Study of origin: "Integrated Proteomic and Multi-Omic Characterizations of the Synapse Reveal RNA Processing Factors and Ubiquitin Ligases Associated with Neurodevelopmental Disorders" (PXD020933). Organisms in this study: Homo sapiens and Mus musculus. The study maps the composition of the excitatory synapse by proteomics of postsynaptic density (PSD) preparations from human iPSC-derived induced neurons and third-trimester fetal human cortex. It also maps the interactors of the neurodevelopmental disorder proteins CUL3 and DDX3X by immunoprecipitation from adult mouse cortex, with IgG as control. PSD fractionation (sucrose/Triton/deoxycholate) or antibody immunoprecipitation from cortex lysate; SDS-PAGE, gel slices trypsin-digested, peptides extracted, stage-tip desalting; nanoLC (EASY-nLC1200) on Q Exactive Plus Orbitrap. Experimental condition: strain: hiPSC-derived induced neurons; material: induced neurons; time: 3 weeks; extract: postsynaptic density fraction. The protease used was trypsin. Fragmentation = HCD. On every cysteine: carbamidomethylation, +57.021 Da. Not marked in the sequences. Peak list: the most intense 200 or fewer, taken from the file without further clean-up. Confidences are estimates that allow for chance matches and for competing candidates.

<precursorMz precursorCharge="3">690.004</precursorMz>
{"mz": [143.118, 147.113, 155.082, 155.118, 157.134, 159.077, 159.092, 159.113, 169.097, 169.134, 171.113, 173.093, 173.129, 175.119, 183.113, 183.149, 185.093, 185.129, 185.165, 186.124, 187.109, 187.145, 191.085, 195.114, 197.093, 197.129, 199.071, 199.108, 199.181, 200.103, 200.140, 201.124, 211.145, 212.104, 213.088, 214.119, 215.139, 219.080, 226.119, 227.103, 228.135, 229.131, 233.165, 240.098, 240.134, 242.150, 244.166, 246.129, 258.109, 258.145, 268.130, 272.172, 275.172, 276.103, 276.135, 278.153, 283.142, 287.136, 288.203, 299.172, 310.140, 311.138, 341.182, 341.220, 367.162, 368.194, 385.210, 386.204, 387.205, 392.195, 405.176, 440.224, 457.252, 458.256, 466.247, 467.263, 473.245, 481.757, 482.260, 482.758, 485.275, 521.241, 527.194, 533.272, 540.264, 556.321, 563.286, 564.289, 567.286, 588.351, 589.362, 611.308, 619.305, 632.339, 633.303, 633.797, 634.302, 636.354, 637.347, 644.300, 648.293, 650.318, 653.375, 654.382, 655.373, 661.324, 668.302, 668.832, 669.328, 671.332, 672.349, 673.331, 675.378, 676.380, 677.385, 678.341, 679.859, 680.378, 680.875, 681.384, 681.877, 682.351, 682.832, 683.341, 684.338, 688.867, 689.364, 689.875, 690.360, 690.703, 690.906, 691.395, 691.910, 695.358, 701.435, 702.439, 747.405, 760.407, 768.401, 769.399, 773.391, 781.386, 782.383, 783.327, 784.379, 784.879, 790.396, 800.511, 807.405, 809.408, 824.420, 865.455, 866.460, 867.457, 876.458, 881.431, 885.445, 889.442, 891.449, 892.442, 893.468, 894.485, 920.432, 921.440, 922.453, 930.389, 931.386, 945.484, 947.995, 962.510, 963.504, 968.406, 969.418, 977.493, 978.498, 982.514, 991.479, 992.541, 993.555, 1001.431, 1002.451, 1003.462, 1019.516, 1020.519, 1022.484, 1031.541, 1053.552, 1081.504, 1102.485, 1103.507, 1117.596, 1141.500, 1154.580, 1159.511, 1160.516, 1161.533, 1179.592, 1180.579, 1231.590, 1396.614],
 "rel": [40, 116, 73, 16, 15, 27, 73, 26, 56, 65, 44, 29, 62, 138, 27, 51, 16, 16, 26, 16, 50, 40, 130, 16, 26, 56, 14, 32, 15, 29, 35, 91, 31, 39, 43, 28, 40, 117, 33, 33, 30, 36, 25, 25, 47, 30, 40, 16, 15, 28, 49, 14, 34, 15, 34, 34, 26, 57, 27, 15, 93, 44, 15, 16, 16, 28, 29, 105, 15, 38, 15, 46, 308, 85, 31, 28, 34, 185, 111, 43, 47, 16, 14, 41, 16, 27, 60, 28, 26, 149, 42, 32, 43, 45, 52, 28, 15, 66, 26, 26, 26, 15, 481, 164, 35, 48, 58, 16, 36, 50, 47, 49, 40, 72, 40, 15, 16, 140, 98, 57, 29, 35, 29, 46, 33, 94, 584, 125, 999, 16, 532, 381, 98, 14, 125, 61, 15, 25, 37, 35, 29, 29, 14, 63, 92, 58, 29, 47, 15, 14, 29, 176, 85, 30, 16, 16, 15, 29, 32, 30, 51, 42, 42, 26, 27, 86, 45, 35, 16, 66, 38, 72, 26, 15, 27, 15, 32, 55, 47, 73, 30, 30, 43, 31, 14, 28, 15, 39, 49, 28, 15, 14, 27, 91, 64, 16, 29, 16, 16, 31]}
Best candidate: VSAQVFQECGPPDPVPARN
Confidence: 99%
Molecular formula: C89H138N26O29S
Calculated mass: 2066.9844 Da
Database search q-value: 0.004
Protein match: Glypican-2 (GPC2, Q8N158)
Protein's organism: Homo sapiens
Precursor neutral mass: 2066.990 Da
Peptide ends: one end was not made by the enzyme
Peak identities: 159.113: a2, 169.097: b2-18, 187.109: b2, 229.131: y4(2+), 240.134: b3-18, 258.145: b3, 287.136: internal-SAQ, 299.172: internal-AQV, 310.140: internal-PPD, 367.162: internal-GPPD, 368.194: b4-18, 386.204: b4, 387.205: b4 isotope, 405.176: internal-FQE, 440.224: y4-17, 457.252: y4, 458.256: y4 isotope, 467.263: b5-18, 473.245: y9-17(2+), 481.757: y9(2+), 482.260: y9(2+) isotope, 482.758: y9(2+) 2nd isotope, 485.275: b5, 556.321: y5, 632.339: b6, 636.354: y6-17, 653.375: y6, 654.382: y6 isotope, 760.407: b7, 768.401: y7, 769.399: y7 isotope, 865.455: y8, 866.460: y8 isotope, 867.457: y8 2nd isotope, 889.442: b8, 945.484: y9-17, 962.510: y9